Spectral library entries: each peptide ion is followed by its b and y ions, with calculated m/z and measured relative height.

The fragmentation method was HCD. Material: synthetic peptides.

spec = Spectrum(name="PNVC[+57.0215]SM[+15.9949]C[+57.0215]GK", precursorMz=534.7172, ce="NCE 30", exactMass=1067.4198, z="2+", moz=np.array([147.113, 204.134, 212.103, 311.171, 364.165, 471.202, 511.200, 598.232, 758.263, 857.331, 971.374]), intensity=np.array([12, 8, 100, 31, 10, 6, 6, 31, 47, 48, 51]), ann=["y(1)", "y(2)", "b(2)", "b(3)", "y(3)", "b(4)", "y(4)", "y(5)", "y(6)", "y(7)", "y(8)"])

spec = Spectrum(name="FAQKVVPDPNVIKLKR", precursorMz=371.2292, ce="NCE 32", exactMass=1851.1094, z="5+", moz=np.array([175.119, 208.653, 219.113, 252.853, 272.700, 287.671, 303.214, 329.242, 337.205, 347.171, 378.776, 385.732, 393.912, 416.298, 435.798, 443.245, 475.266, 484.324, 541.838, 544.393, 574.335, 590.364, 657.477, 673.403, 756.545, 870.588, 885.483, 967.641]), intensity=np.array([81, 3, 23, 2, 21, 7, 28, 46, 7, 20, 29, 3, 5, 84, 30, 6, 18, 49, 6, 100, 54, 3, 40, 43, 9, 5, 8, 2]), ann=["y(1)", "y(3) 2+", "b(2)", "y(6) 3+", "y(4) 2+", "b(5) 2+", "y(2)", "y(5) 2+", "b(6) 2+", "b(3)", "y(6) 2+", "b(7) 2+", "y(10) 3+", "y(3)", "y(7) 2+", "b(8) 2+", "b(4)", "y(8) 2+", "y(9) 2+", "y(4)", "b(5)", "y(10) 2+", "y(5)", "b(6)", "y(6)", "y(7)", "b(8)", "y(8)"])

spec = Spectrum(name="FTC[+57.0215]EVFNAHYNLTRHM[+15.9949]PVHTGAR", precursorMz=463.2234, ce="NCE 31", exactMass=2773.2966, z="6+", moz=np.array([175.119, 249.123, 271.146, 303.178, 369.206, 393.205, 404.225, 409.154, 442.724, 502.597, 538.197, 541.284, 556.951, 602.637, 626.316, 639.828, 664.331, 737.405, 746.376, 753.391, 834.923]), intensity=np.array([24, 32, 32, 33, 17, 7, 100, 29, 9, 14, 72, 97, 47, 69, 23, 16, 23, 32, 10, 27, 25]), ann=["y(1)", "b(2)", "y(5) 2+", "y(3)", "y(7) 2+", "y(10) 3+", "y(4)", "b(3)", "y(8) 2+", "y(13) 3+", "b(4)", "y(5)", "y(14) 3+", "y(15) 3+", "y(16) 3+", "y(11) 2+", "y(17) 3+", "y(7)", "y(19) 3+", "y(13) 2+", "y(14) 2+"])

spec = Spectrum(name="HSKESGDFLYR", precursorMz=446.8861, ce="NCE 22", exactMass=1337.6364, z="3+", moz=np.array([175.119, 225.098, 226.137, 241.622, 285.138, 299.671, 313.648, 338.182, 353.193, 357.184, 371.162, 429.211, 444.696, 451.266, 482.236, 501.238, 557.780, 569.268, 598.335, 601.296, 626.289, 713.362, 741.316, 770.383, 857.415, 888.385, 986.458]), intensity=np.array([14, 8, 6, 7, 13, 22, 12, 73, 5, 5, 100, 6, 44, 89, 7, 21, 8, 7, 89, 74, 10, 28, 17, 23, 12, 6, 8]), ann=["y(1)", "b(2)", "y(3) 2+", "b(4) 2+", "b(5) 2+", "y(4) 2+", "b(6) 2+", "y(2)", "b(3)", "y(5) 2+", "b(7) 2+", "y(7) 2+", "b(8) 2+", "y(3)", "b(4)", "b(9) 2+", "y(9) 2+", "b(5)", "y(4)", "y(10) 2+", "b(6)", "y(5)", "b(7)", "y(6)", "y(7)", "b(8)", "y(8)"])

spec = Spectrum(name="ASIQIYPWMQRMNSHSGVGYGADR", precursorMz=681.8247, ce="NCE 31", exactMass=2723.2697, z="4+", moz=np.array([159.076, 175.119, 272.160, 400.219, 418.204, 509.739, 553.255, 581.268, 610.276, 638.289, 676.366, 683.644, 715.344, 737.358, 737.999, 775.693, 794.379, 812.384, 817.876, 818.379, 881.411, 883.396, 976.436, 1018.470, 1024.963, 1090.539, 1106.494, 1163.036]), intensity=np.array([11, 31, 5, 13, 9, 7, 4, 4, 6, 26, 4, 100, 10, 8, 45, 6, 34, 4, 7, 18, 39, 24, 16, 5, 73, 4, 19, 5]), ann=["b(2)", "y(1)", "b(3)", "b(4)", "y(4)", "y(10) 2+", "y(11) 2+", "y(5)", "y(12) 2+", "y(6)", "b(6)", "y(18) 3+", "b(19) 3+", "y(7)", "y(19) 3+", "y(20) 3+", "y(8)", "b(22) 3+", "y(15) 2+", "y(21) 3+", "y(9)", "y(16) 2+", "y(17) 2+", "y(10)", "y(18) 2+", "b(9)", "y(19) 2+", "y(20) 2+"])

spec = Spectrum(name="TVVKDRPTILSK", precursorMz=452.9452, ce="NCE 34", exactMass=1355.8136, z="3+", moz=np.array([147.113, 201.123, 234.145, 300.192, 347.229, 350.211, 407.761, 449.261, 460.313, 465.274, 505.803, 529.322, 561.361, 562.345, 578.856, 605.861, 628.390, 658.413, 814.515, 897.515, 929.541, 1010.599, 1057.636]), intensity=np.array([21, 38, 31, 1, 9, 2, 4, 4, 1, 11, 8, 37, 1, 2, 100, 3, 7, 2, 2, 1, 4, 7, 1]), ann=["y(1)", "b(2)", "y(2)", "b(3)", "y(3)", "b(6) 2+", "y(7) 2+", "b(8) 2+", "y(4)", "y(8) 2+", "b(9) 2+", "y(9) 2+", "y(5)", "b(10) 2+", "y(10) 2+", "b(11) 2+", "y(11) 2+", "y(6)", "y(7)", "b(8)", "y(8)", "b(9)", "y(9)"])

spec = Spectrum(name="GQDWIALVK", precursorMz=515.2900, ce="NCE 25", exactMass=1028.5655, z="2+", moz=np.array([147.113, 186.087, 246.181, 301.114, 359.265, 365.237, 422.750, 430.302, 486.779, 487.194, 543.386, 600.278, 671.315, 729.466, 784.399, 844.493, 883.467]), intensity=np.array([16, 64, 13, 19, 10, 1, 1, 29, 3, 4, 30, 2, 2, 30, 2, 100, 1]), ann=["y(1)", "b(2)", "y(2)", "b(3)", "y(3)", "y(6) 2+", "y(7) 2+", "y(4)", "y(8) 2+", "b(4)", "y(5)", "b(5)", "b(6)", "y(6)", "b(7)", "y(7)", "b(8)"])

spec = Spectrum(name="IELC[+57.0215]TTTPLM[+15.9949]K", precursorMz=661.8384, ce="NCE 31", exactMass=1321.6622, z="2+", moz=np.array([147.113, 243.134, 294.148, 356.218, 407.232, 484.233, 504.285, 516.249, 540.775, 605.333, 617.296, 706.380, 807.428, 967.459, 1080.543, 1209.585]), intensity=np.array([10, 100, 9, 17, 2, 8, 49, 3, 6, 16, 2, 17, 36, 27, 21, 5]), ann=["y(1)", "b(2)", "y(2)", "b(3)", "y(3)", "y(8) 2+", "y(4)", "b(4)", "y(9) 2+", "y(5)", "b(5)", "y(6)", "y(7)", "y(8)", "y(9)", "y(10)"])

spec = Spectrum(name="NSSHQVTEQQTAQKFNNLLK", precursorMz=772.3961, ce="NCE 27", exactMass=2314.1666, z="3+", moz=np.array([147.113, 202.082, 260.197, 373.281, 426.173, 438.769, 506.228, 538.317, 554.232, 570.257, 588.840, 601.367, 620.781, 653.300, 656.300, 716.899, 748.435, 781.420, 784.377, 831.944, 857.911, 876.530, 881.478, 883.390, 914.932, 945.508, 971.954, 1004.589, 1011.449, 1014.037, 1028.496, 1057.553, 1075.626, 1085.038, 1139.508, 1176.674, 1240.555, 1311.592, 1439.651]), intensity=np.array([74, 27, 57, 17, 41, 16, 33, 12, 64, 28, 34, 15, 37, 69, 14, 28, 74, 19, 15, 87, 15, 36, 99, 42, 16, 100, 60, 41, 51, 70, 47, 34, 56, 28, 27, 50, 15, 16, 14]), ann=["y(1)", "b(2)", "y(2)", "y(3)", "b(4)", "y(7) 2+", "b(9) 2+", "y(9) 2+", "b(5)", "b(10) 2+", "y(10) 2+", "y(5)", "b(11) 2+", "b(6)", "b(12) 2+", "y(12) 2+", "y(6)", "y(13) 2+", "b(14) 2+", "y(14) 2+", "b(15) 2+", "y(7)", "y(15) 2+", "b(8)", "b(16) 2+", "y(16) 2+", "b(17) 2+", "y(8)", "b(9)", "y(17) 2+", "b(18) 2+", "y(18) 2+", "y(9)", "b(19) 2+", "b(10)", "y(10)", "b(11)", "b(12)", "b(13)"])

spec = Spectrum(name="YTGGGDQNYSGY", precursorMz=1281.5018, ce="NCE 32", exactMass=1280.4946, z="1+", moz=np.array([182.081, 265.118, 326.135, 436.183, 551.210, 679.268, 793.311, 956.374]), intensity=np.array([25, 47, 27, 28, 100, 81, 95, 59]), ann=["y(1)", "b(2)", "y(3)", "b(5)", "b(6)", "b(7)", "b(8)", "b(9)"])